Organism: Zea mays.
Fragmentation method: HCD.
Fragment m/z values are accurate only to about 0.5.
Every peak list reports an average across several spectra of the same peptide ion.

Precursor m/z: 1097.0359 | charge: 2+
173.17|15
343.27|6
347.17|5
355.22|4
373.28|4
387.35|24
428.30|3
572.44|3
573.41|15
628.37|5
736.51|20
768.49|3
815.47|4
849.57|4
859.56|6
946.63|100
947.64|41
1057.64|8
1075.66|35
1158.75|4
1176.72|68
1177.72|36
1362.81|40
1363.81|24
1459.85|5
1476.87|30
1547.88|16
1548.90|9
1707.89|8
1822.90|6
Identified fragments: 946.63 -> y8, 1176.72 -> y10, 947.64 -> y8 iso1, 1362.81 -> y11, 1177.72 -> y10 iso1, 1075.66 -> y9, 1476.87 -> y12, 1363.81 -> y11 iso1, 387.35 -> y3, 736.51 -> y6, 1547.88 -> y13, 573.41 -> y5, 173.17 -> a2, 1548.90 -> y13 iso1, 1707.89 -> y14, 1057.64 -> y9-H2O, 1822.90 -> y15, 343.27 -> a4, 1459.85 -> y12-NH3, 628.37 -> b6-H2O, 849.57 -> y7, 1158.75 -> y10-H2O
Candidates, best first: {"SLGLDC(cam)ANWTEPIYADLVR": "99%"}
Cleavages seen: 12 of 18
Order taken from the database: S1-L4, A15-D16, L17-R19